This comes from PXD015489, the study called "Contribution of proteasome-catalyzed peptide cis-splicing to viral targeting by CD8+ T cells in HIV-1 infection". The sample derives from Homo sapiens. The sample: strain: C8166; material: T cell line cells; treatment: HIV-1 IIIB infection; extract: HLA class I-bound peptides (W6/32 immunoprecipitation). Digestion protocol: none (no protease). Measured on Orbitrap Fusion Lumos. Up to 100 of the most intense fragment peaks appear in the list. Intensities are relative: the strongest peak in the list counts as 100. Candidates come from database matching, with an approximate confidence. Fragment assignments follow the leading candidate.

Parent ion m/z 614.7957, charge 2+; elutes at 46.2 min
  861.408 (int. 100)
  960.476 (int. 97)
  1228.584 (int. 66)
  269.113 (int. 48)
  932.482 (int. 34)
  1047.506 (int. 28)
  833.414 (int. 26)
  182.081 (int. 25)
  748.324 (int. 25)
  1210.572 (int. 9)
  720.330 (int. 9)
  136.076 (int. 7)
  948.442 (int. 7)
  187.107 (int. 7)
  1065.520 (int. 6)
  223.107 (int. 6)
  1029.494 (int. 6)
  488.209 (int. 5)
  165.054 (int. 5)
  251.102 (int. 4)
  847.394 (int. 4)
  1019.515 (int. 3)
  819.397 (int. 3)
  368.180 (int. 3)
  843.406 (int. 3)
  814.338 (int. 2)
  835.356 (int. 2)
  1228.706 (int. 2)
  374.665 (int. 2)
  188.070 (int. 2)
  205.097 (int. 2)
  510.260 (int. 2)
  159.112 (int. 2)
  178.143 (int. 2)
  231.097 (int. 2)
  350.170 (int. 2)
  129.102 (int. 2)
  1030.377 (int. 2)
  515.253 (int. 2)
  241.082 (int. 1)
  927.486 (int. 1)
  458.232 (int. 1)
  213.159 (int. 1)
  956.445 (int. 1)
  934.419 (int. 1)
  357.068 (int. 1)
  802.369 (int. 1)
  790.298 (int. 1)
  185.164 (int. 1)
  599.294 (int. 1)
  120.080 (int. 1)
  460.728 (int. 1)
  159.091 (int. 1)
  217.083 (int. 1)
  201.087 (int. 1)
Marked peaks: 182.081 is y1 +Y | 269.113 is y2 +S | 368.180 is y3 +V | 217.083 is b2 +SE | 488.209 is b4 +RD | 748.324 is b6 +PY | 374.665 is b6^2 | 861.408 is b7 +L | 960.476 is b8 +V | 1047.506 is b9 +S | 251.102 is y2-H2O | 350.170 is y3-H2O | 1029.494 is b9-H2O | 515.253 is b9-H2O^2 | 720.330 is a6 | 833.414 is a7 | 932.482 is a8 | 1019.515 is a9 | 1228.584 is precursor | 159.112 is internal VS-CO | 185.164 is internal LV-CO | 187.107 is internal VS | 213.159 is internal LV | 136.076 is Imm-Y
Match: SERDPYLVSY
P(correct): 99%
Not ruled out: nothing close
Modified residues: none; Chemical formula: C55H81N13O19; Calculated monoisotopic mass: 1227.5772 Da; Error: -0.3 ppm; Intensity explained: 87%; Bonds covered: 6 of 9; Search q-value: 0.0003